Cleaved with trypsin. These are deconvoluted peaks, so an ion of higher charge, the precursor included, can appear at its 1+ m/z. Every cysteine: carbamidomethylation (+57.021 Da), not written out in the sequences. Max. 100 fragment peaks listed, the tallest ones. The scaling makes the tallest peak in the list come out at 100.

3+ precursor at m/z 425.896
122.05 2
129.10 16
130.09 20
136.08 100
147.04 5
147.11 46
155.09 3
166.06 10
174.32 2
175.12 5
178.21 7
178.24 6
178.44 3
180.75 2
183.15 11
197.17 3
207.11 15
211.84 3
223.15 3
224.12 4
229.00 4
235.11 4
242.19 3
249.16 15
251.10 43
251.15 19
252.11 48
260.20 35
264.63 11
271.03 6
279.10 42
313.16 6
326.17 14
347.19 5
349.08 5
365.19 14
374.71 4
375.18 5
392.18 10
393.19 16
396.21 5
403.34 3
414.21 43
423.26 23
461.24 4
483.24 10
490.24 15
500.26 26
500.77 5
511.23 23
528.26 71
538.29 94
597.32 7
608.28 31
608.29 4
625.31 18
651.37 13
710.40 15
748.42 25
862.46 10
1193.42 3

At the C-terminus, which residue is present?
Lysine (K)

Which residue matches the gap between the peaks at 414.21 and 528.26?
The gap amounts to 114.05; the matching residue is asparagine (N) at residue mass 114.04.

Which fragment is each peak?
147.11 [y1] | 260.20 [y2] | 423.26 [y3] | 538.29 [y4] | 651.37 [y5] | 748.42 [y6] | 374.71 [y6^2] | 862.46 [y7] | 500.26 [y8^2] | 414.21 [b3] | 528.26 [b4] | 264.63 [b4^2] | 625.31 [b5] | 313.16 [b5^2] | 129.10 [y1-H2O] | 130.09 [y1-NH3] | 242.19 [y2-H2O] | 396.21 [b3-H2O] | 511.23 [b4-NH3] | 608.28 [b5-NH3] | 249.16 [a2] | 597.32 [a5] | 223.15 [int IH-CO] | 224.12 [int HN-CO] | 251.10 [int DY-CO] | 251.15 [int IH] | 252.11 [int HN] | 279.10 [int DY] | 326.17 [int PLD] | 365.19 [int IHN] | 392.18 [int LDY] | 136.08 [imm(Y)]

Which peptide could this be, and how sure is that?
YIHNPLDYLK [high, 99%]

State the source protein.
tRNA-dihydrouridine(47) synthase [NAD(P)(+)] (LOC113501001, A0A7E5WAS4, Trichoplusia ni), residues 108 to 117.

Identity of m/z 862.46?
m/z 862.46 is due to y7, that is, the last 7 residues (NPLDYLK), charge 1+.

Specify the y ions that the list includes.
y1, y2, y3, y4, y5, y6, y7 and y8.